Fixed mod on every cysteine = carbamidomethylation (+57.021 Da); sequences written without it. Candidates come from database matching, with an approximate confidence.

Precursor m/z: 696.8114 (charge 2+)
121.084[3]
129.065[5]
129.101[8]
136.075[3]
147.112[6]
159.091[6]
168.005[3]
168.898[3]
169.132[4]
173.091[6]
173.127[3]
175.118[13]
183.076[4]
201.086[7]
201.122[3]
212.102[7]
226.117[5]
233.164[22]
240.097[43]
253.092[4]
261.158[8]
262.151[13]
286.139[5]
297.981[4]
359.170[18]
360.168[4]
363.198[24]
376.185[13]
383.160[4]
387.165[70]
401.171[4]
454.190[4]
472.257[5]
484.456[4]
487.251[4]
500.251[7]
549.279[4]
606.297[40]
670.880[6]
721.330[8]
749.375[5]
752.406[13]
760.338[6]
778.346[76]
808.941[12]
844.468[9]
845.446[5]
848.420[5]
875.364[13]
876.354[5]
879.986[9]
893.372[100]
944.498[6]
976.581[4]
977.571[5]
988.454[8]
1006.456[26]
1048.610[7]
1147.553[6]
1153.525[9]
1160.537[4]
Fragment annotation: 175.118 -> y1; 262.151 -> y2; 363.198 -> y3; 549.279 -> y4; 606.297 -> y5; 721.330 -> y6; 778.346 -> y7; 893.372 -> y8; 1006.456 -> y9; 1153.525 -> y10; 240.097 -> b2; 387.165 -> b3; 500.251 -> b4; 760.338 -> y7-H2O; 875.364 -> y8-H2O; 876.354 -> y8-NH3; 988.454 -> y9-H2O; 212.102 -> a2; 359.170 -> a3; 472.257 -> a4; 233.164 -> int(FL-CO); 261.158 -> int(FL); 286.139 -> int(LDG); 376.185 -> int(FLD); 159.091 -> imm. W
Possible peptides:
1. [-18.0106]-EQFLDGDGWTSR [75%]
2. anything else [25%]
Observed mass: 1391.608 Da

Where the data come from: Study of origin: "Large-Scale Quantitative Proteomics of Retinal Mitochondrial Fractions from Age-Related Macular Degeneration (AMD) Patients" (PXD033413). The sample was sourced from Homo sapiens. Sample conditions: material: retinal pigment epithelium, organelle-enriched fraction; clinical group: early AMD (Minnesota Grading System stage 2). Digestion of the proteins employed trypsin. Spectrometer: Orbitrap Fusion Lumos.